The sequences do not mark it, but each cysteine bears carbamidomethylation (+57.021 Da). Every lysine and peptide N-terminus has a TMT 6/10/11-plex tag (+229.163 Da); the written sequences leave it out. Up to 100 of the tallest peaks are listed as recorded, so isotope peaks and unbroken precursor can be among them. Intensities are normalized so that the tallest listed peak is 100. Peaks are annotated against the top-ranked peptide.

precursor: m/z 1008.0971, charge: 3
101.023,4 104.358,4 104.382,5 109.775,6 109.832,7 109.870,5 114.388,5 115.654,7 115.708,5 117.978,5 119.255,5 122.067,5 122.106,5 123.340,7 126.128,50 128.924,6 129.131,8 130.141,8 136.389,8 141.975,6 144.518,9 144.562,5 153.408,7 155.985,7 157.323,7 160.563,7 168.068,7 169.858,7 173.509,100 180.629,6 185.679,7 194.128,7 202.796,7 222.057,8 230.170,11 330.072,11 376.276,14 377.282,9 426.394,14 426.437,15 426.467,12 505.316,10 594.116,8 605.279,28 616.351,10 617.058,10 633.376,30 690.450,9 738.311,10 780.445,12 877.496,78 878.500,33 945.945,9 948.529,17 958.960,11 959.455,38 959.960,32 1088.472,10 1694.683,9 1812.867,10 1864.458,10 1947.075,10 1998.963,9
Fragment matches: y5 at 877.496, reporter ion at 126.128, y5 13C at 878.500, y3 at 633.376, b3 at 605.279, y6 at 948.529, y1 at 376.276, y4 at 780.445, tag ion at 230.170, y3-NH3 at 616.351, y2 at 505.316, b8-H3PO4 at 1088.472, reporter ion at 129.131, reporter ion at 130.141
Peptide call: MEDVGS(+79.97)EEEQEEEDEAPFQEK, probability 90%
Mods: phosphorylation on S6
Chemical formula: C117[13C]8H191N26[15N]2O54PS
Precursor error: -1.1 ppm
Intensity explained: 38%
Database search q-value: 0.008
From protein: Nuclear ubiquitous casein and cyclin-dependent kinase substrate 1 (NUCKS1, Q9H1E3)
Species: Homo sapiens
Peptide ends: one end was not made by the enzyme
Order not fixed by the main ion series: M1-D3, V4-E15

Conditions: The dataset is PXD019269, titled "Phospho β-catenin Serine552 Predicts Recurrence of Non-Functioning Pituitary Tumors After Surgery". This one is from Homo sapiens. Conditions of this sample: material: pituitary tumour tissue; clinical group: non-functioning pituitary tumour; extract: TiO2 phosphopeptide enrichment; tmt channels: non-invasive/non-recurrent (126), invasive (127, 129), recurrent (130); fraction: bRPLC fraction 1. Protease: trypsin. Data were collected with HCD fragmentation on LTQ Orbitrap.